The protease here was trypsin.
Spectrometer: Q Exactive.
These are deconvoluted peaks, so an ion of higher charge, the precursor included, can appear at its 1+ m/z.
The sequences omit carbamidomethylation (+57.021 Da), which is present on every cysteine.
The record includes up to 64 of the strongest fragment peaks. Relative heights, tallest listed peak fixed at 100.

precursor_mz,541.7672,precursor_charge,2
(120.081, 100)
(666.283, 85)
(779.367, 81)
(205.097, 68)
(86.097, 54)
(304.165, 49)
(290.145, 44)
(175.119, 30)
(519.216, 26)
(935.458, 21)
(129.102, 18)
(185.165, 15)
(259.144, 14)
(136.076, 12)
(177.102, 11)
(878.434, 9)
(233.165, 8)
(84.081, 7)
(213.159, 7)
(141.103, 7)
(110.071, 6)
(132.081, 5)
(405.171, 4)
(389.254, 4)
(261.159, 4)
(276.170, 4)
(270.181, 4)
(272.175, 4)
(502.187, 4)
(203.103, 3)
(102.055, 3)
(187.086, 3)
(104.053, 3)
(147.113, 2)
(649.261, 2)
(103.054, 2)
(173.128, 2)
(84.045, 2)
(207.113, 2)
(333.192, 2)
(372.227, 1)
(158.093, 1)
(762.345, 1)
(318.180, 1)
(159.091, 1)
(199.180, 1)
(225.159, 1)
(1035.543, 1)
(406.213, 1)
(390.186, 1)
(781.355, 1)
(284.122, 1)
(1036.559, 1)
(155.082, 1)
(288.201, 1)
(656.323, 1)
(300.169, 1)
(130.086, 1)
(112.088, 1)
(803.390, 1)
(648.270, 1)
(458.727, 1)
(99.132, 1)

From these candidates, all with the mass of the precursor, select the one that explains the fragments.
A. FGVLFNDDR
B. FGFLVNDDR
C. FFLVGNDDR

Candidate A. How many b and y ions match? 11 for A, 7 for B and 5 for C.

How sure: 99%
Fragment assignments:
- 86.097: immonium L/I
- 112.088: immonium R-NH3
- 120.081: immonium F
- 158.093: y1-NH3
- 175.119: y1
- 177.102: a2
- 185.165: int(VL-CO)
- 187.086: b2-H2O
- 205.097: b2
- 213.159: int(VL)
- 233.165: int(LF-CO)
- 261.159: int(LF)
- 270.181: int(GVL)
- 276.170: a3
- 290.145: y2
- 304.165: b3
- 390.186: y6++
- 405.171: y3
- 502.187: y4-NH3
- 519.216: y4
- 648.270: y5-H2O
- 649.261: y5-NH3
- 666.283: y5
- 762.345: y6-NH3
- 779.367: y6
- 878.434: y7
- 935.458: y8